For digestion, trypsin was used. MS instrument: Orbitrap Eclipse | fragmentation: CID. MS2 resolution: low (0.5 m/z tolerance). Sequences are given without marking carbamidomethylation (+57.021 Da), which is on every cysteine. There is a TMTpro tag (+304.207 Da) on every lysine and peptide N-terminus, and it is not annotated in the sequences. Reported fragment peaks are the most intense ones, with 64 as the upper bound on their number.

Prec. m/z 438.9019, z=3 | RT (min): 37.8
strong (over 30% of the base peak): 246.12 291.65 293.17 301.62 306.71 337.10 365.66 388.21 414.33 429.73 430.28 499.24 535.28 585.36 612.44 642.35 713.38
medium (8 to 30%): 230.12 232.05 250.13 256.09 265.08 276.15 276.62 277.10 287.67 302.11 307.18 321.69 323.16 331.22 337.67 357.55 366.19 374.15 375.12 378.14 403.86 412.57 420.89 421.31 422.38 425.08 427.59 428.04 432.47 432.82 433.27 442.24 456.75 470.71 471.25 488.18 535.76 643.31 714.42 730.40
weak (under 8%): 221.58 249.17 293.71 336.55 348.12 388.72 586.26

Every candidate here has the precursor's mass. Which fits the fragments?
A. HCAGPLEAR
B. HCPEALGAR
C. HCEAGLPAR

The answer is HCAGPLEAR, option A. The matched b and y ions number 18 for A, 8 for B and 11 for C.

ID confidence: 99%
Peaks accounted for: 221.58 b1++; 246.12 y2; 293.17 y5++; 301.62 b2++; 321.69 y6++; 337.10 b3++; 348.12 y7-H2O++; 365.66 b4++; 414.33 b5++ or a1; 442.24 b1; 470.71 b6++; 488.18 y4; 535.28 b7++; 585.36 y5; 586.26 y5 isotope; 642.35 y6; 643.31 y6 isotope; 713.38 y7; 714.42 y7 isotope; 730.40 b4